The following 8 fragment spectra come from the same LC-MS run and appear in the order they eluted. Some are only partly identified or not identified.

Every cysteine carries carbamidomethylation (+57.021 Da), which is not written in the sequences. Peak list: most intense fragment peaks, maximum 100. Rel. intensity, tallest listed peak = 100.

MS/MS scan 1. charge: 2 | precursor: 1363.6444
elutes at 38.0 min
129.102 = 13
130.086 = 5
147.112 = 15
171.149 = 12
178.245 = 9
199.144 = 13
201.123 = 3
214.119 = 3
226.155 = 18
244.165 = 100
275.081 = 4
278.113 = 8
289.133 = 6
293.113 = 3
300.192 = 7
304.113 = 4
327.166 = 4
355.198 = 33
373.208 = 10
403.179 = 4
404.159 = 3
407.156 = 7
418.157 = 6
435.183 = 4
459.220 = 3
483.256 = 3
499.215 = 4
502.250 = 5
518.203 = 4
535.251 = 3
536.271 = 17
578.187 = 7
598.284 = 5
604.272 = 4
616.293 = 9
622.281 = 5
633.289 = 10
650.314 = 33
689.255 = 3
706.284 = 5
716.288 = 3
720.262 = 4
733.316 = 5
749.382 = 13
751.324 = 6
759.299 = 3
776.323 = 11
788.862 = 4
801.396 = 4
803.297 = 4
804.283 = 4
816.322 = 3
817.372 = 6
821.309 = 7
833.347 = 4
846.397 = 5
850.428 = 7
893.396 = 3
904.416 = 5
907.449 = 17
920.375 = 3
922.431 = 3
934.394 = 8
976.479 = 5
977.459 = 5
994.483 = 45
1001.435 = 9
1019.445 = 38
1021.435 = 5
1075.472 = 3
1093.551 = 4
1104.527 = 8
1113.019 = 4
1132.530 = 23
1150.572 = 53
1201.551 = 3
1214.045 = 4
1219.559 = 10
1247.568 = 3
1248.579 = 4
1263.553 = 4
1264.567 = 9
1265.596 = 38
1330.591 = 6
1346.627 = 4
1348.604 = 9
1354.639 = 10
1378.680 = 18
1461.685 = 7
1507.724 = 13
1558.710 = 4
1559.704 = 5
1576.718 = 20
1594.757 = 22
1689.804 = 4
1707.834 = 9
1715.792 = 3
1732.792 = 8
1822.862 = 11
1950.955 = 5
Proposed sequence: VVTSDNCKDLSEIDGVSGTVNYEPK 99%
Labelled peaks:
129.102  y1-18
130.086  y1-17
147.112  y1
171.149  a2
199.144  b2
201.123  VT internal
214.119  VN internal
226.155  y2-18
244.165  y2
275.081  NC internal
278.113  NY internal
289.133  CK internal
293.113  YE internal
300.192  b3
304.113  TSD internal
355.198  y3-18
373.208  y3
403.179  NCK internal
404.159  CKD internal
407.156  NYE internal
418.157  TSDN internal
502.250  b5
518.203  DNCK internal
536.271  y4
598.284  b6-18
616.293  b6
633.289  y5-17
650.314  y5
749.382  y6
759.299  b7-17
776.323  b7
788.862  b14(2+)
817.372  b15(2+)
850.428  y7
904.416  b8
907.449  y8
976.479  y9-18
977.459  y9-17
994.483  y9
1001.435  b9-18
1019.445  b9
1093.551  y10
1104.527  a10
1113.019  y20(2+)
1132.530  b10
1150.572  y11
1201.551  b11-18
1214.045  y22(2+)
1219.559  b11
1248.579  y12-17
1264.567  y23(2+)
1265.596  y12
1330.591  b12-18
1348.604  b12
1354.639  prec-18(2+)
1378.680  y13
1461.685  b13
1507.724  y14
1558.710  b14-18
1559.704  b14-18 iso1
1576.718  b14
1594.757  y15
1707.834  y16
1715.792  b16-17
1732.792  b16
1822.862  y17
1950.955  y18

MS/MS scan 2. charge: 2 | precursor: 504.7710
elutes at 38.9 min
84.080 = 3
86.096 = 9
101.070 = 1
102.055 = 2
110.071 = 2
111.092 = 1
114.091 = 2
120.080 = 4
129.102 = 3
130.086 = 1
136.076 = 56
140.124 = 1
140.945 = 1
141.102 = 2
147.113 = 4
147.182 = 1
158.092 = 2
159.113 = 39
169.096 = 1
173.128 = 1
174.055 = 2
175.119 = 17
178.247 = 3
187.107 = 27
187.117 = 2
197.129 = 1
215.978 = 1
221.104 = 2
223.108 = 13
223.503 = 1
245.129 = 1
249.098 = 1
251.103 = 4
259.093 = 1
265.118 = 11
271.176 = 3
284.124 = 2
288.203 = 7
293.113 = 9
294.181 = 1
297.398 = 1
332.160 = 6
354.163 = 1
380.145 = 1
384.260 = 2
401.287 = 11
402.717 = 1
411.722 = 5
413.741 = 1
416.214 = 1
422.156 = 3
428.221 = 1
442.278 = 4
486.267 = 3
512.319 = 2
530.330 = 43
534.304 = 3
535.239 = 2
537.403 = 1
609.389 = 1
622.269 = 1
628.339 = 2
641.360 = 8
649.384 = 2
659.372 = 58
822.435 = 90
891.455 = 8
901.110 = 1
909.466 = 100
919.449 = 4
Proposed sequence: VSYEELLR 99%
Labelled peaks:
86.096  imm L/I
102.055  imm E
136.076  imm Y
158.092  y1-17
159.113  a2
169.096  b2-18
175.119  y1
187.107  b2
223.108  SY-28 internal
251.103  SY internal
259.093  EE internal
265.118  YE-28 internal
271.176  y2-17
288.203  y2
293.113  YE internal
332.160  b3-18
380.145  SYE internal
384.260  y3-17
401.287  y3
402.717  y6-18(2+)
411.722  y6(2+)
422.156  YEE internal
512.319  y4-18
530.330  y4
535.239  YEEL internal
641.360  y5-18
659.372  y5
822.435  y6
891.455  y7-18
909.466  y7

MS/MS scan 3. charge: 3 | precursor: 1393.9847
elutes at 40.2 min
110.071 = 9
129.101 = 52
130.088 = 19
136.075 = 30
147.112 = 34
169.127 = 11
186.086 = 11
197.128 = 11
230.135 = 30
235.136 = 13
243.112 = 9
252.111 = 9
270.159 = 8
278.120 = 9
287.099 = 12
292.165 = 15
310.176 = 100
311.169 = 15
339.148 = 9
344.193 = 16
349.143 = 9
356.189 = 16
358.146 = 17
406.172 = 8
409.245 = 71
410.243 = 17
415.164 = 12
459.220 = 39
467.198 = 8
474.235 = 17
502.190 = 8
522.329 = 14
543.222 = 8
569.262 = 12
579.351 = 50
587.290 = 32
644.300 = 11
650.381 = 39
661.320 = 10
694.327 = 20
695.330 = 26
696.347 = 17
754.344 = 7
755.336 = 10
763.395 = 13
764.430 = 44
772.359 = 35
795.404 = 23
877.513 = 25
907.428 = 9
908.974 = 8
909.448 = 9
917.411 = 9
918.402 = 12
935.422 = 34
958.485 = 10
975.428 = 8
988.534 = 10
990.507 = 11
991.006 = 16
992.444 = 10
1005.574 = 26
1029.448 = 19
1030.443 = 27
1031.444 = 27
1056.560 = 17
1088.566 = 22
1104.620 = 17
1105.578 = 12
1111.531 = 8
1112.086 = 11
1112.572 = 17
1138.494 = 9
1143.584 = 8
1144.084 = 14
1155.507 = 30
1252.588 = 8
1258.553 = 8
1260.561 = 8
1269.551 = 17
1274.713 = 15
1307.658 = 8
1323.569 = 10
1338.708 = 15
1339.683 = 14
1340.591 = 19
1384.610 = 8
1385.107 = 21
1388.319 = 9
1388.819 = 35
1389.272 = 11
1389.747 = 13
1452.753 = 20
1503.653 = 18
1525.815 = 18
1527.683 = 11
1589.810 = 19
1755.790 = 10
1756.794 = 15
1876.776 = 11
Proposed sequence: TKNDGAGQYGYNAYSNGDQPVYNIHNSM[+15.9949]VQLNAGIVYK 99%
Labelled peaks:
110.071  imm H
129.101  y1-18
130.088  y1-17
136.075  imm Y
147.112  y1
186.086  GQ internal
197.128  PV internal
252.111  HN internal
287.099  NDG internal
292.165  y2-18
310.176  y2
344.193  b3
406.172  GQYG internal
409.245  y3
459.220  b4
474.235  PVYN internal
522.329  y4
569.262  b6-18
579.351  y5
644.300  b7
650.381  y6
754.344  b8-18
755.336  b8-17
764.430  y7
772.359  b8
795.404  y14(2+)
877.513  y8
907.428  a9
908.974  y16(2+)
917.411  b9-18
918.402  b9-17
935.422  b9
990.507  y17(2+)
991.006  y17(2+) iso1
992.444  b10
1005.574  y9
1056.560  y19-64(2+)
1088.566  y19(2+)
1143.584  y20-18(2+)
1144.084  y20-17(2+)
1155.507  b11
1269.551  b12
1274.713  y12-64
1323.569  b13-17
1338.708  y12
1340.591  b13
1388.319  prec-17(3+)
1452.753  y13
1503.653  b14
1525.815  y14-64
1589.810  y14
1756.794  b32-18(2+)
1876.776  b18

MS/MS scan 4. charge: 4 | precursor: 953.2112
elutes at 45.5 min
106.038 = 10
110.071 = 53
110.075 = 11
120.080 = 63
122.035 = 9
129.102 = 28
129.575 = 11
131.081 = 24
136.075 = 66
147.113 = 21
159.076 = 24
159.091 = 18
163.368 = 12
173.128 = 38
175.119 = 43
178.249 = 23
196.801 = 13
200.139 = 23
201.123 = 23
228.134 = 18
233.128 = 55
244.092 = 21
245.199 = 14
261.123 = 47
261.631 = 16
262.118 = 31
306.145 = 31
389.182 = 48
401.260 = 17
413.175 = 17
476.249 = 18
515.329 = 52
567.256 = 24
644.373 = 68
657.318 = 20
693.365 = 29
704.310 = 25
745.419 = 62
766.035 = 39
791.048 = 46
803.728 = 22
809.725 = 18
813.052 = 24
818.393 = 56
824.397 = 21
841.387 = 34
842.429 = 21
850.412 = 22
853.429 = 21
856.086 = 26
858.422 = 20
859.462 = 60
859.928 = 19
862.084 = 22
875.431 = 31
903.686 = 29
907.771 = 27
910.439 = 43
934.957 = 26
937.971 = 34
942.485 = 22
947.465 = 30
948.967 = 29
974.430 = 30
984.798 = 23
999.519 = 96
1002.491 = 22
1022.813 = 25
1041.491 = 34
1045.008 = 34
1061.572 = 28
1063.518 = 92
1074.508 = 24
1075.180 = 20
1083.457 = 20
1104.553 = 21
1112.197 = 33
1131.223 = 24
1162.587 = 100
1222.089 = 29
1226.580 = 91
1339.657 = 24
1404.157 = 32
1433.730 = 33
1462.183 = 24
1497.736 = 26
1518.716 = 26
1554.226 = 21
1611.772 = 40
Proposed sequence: SAFNFHTYDIDRVDVLHGPQGTLYGM[+15.9949]NTEGGLIR 99%
Labelled peaks:
110.071  imm H
120.080  imm F
131.081  a2
136.075  imm Y
159.076  b2
175.119  y1
228.134  GGL internal
244.092  EGG internal
306.145  b3
515.329  y5
567.256  b5
644.373  y6
704.310  b6
745.419  y7
824.397  b22(3+)
841.387  b14(2+)
842.429  y8-17
859.462  y8
862.084  b23(3+)
947.465  b16(2+)
948.967  prec-17(4+)
999.519  y10-64
1002.491  y27(3+)
1063.518  y10
1083.457  b9
1162.587  y11-64
1226.580  y11
1339.657  y12
1433.730  y14-64
1497.736  y14

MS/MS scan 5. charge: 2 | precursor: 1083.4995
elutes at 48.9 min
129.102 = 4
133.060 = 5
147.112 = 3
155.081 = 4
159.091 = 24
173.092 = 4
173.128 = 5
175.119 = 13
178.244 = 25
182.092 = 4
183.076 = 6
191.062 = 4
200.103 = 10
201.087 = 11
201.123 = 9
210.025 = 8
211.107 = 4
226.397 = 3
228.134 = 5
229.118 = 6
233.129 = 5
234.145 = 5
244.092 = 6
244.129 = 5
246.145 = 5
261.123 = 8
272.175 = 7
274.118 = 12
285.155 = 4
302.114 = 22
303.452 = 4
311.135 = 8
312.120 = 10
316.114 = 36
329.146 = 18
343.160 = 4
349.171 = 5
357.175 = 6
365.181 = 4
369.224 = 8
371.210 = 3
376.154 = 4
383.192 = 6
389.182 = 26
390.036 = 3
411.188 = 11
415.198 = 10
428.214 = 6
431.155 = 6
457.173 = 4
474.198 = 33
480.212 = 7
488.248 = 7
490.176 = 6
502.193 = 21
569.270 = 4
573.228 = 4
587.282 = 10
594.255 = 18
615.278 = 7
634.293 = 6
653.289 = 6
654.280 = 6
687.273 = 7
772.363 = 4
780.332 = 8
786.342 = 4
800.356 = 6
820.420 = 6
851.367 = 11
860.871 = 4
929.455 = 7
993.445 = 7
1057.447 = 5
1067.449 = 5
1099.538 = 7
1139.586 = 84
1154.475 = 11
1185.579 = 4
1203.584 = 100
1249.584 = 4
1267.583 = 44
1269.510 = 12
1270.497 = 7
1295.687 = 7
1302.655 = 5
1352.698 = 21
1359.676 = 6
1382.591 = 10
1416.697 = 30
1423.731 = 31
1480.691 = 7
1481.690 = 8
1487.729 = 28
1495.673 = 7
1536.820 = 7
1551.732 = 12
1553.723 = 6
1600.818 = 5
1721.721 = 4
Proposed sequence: AEDWIAGGVPITM[+15.9949]M[+15.9949]MNIER 35%; else AEDWIAGGVPITMM[+15.9949]M[+15.9949]NIER 35%; else AEDWIAGGVPITM[+15.9949]MM[+15.9949]NIER 30%
Too few site-determining ions to place the modification firmly.
Labelled peaks (first sequence):
159.091  imm W
173.092  a2
175.119  y1
183.076  b2-18
201.087  b2
316.114  b3
474.198  a4
502.193  b4
587.282  a5
615.278  b5
634.293  y10(2+)
772.363  a8
800.356  b8
993.445  y8-64
1057.447  y8
1203.584  y10-64
1249.584  y10-18
1267.583  y10
1302.655  y11-64
1359.676  y12-64
1416.697  y13-64
1480.691  y13
1481.690  y13 iso1
1487.729  y14-64
1551.732  y14
1600.818  y15-64
Further peaks fit a co-eluting peptide: QAEVQDIIDSTDAWNMDSK (2+, m/z 1083.49): y1 147.112, b2 200.103, y2 234.145, b3 329.146, y3 349.171, b4 428.214, y4 480.212, y5 594.255, y6 780.332, y7 851.367, y9 1067.449, y10 1154.475, y11 1269.510, y12 1382.591, y13 1495.673

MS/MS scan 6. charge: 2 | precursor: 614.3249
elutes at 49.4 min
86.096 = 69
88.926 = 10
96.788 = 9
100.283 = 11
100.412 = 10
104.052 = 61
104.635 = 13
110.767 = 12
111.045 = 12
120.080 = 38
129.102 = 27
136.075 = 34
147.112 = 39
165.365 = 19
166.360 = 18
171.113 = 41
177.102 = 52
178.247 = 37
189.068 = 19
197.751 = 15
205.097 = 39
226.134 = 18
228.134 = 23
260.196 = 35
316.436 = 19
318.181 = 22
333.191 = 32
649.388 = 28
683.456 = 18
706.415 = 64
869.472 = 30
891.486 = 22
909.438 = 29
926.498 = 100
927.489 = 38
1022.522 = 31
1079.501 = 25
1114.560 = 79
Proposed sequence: LGMGYGLFELK 99%
Labelled peaks:
86.096  imm L/I
104.052  imm M
120.080  imm F
129.102  y1-18
136.075  imm Y
147.112  y1
171.113  b2
189.068  GM internal
260.196  y2
318.181  GLF internal
649.388  y5
706.415  y6
869.472  y7
926.498  y8
1114.560  y10

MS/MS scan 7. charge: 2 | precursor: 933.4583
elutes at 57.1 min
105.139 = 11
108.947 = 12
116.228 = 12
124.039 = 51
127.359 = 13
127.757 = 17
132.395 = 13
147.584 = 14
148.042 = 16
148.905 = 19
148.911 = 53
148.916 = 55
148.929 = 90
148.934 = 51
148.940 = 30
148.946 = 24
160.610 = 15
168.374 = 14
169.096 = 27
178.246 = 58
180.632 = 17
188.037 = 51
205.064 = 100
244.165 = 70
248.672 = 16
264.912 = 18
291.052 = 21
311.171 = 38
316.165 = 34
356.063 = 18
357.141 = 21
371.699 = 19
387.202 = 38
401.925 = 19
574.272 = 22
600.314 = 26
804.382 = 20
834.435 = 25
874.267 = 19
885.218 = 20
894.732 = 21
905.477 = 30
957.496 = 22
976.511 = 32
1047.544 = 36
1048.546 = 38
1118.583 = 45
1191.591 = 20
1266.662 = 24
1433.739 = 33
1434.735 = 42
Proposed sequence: GM[+15.9949]LDPAFAAAAFNLTDPK 90%
Labelled peaks:
205.064  b2
244.165  y2
316.165  PAF internal
387.202  PAFA internal
834.435  y7
905.477  y8
976.511  y9
1047.544  y10
1048.546  y10 iso1
1118.583  y11
1433.739  y14
1434.735  y14 iso1

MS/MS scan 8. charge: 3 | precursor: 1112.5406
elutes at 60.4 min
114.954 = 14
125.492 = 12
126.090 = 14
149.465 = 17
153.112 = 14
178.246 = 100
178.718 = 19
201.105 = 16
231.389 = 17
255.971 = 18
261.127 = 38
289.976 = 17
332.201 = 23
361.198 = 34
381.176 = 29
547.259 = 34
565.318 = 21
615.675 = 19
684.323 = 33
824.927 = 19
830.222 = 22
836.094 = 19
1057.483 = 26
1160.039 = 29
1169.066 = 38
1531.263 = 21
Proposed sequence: FALGTLANPDPAISNSGLTQFYEMLHGEWR 60%
Labelled peaks:
201.105  b2-18
332.201  b3
361.198  y2
381.176  PDPA internal
547.259  y4
684.323  y5
1057.483  y8
1160.039  y20-17(2+)

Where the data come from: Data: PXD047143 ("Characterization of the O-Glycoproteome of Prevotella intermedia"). Sample: Prevotella intermedia ATCC 25611 = DSM 20706. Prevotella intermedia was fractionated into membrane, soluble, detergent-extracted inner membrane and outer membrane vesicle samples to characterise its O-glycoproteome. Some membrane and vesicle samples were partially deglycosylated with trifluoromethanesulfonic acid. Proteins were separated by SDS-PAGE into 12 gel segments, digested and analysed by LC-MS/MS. The sample: strain: ATCC 25611. enzyme=trypsin. MS instrument: Orbitrap Fusion Lumos.